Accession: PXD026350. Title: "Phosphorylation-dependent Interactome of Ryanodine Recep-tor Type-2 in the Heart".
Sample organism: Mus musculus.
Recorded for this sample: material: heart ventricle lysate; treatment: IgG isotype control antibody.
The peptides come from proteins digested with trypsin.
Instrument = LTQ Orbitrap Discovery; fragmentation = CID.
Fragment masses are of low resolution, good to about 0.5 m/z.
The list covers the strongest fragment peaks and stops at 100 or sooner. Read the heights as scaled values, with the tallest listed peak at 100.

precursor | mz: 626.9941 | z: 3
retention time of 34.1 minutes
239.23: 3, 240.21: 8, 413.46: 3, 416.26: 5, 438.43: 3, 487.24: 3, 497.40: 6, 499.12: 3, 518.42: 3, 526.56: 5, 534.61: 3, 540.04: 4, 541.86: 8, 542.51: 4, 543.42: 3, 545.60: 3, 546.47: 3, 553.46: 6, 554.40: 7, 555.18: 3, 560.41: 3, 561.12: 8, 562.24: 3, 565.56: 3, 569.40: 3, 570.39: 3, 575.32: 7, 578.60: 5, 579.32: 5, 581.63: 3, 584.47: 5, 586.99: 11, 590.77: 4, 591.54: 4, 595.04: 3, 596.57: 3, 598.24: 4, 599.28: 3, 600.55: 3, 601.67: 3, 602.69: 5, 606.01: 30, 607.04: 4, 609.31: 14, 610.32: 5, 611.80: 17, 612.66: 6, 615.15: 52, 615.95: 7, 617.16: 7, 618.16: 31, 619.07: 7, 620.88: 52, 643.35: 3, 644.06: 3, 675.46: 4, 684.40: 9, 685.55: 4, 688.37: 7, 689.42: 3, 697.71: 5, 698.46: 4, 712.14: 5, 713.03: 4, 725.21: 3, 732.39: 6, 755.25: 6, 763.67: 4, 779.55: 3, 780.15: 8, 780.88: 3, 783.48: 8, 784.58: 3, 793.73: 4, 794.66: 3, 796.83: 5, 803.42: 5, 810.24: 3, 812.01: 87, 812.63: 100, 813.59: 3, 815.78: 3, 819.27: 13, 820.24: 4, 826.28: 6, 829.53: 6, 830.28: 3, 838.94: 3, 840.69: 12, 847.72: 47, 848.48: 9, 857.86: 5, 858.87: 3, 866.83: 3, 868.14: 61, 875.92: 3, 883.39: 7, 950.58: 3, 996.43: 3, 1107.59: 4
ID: [Carbamidomethyl]-KAPGVM[Oxidation]DNPLVMHQLR
Probability: 60%
Could also be: K[Carbamidomethyl]APGVM[Oxidation]DNPLVMHQLR (prob. 10%)
The fragments leave the site open.
Observed mass: 1877.960 Da
Ion assignments (first sequence): 416.26: y3, 553.46: y4, 611.80: y10^2+, 620.88: parent-H2O^3+, 684.40: y5, 783.48: y6, 784.58: y6 iso1, 812.01: y14^2+, 847.72: y15^2+, 1107.59: y9